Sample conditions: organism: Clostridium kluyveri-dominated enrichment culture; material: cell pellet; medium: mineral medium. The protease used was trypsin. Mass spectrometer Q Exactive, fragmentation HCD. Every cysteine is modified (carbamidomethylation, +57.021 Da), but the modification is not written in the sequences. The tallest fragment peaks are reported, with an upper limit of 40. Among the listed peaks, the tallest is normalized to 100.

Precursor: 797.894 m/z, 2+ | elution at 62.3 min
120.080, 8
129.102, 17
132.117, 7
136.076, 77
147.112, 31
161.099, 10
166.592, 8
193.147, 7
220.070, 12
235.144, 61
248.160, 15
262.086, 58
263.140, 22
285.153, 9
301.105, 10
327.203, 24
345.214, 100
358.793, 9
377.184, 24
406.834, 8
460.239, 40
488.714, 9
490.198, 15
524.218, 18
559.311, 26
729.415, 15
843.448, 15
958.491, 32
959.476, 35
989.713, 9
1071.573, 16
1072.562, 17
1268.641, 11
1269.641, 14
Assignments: 147.112 is y1 | 248.160 is y2 | 345.214 is y3 | 460.239 is y4 | 559.311 is y5 | 729.415 is y7 | 843.448 is y8 | 958.491 is y9 | 1071.573 is y10 | 263.140 is b2 | 377.184 is b3 | 524.218 is b4 | 129.102 is y1-H2O | 327.203 is y3-H2O | 235.144 is a2 | 262.086 is internal NM[+15.9949] | 490.198 is internal NM[+15.9949]ID | 136.076 is imm(Y)
Potential peptides:
1. YVNM[+15.9949]IDNGIVDPTK (99%)
Modifications: oxidation on M4
Matched intensity: 77%
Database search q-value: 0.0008
Order not fixed by the main ion series: Y1-V2, G8-I9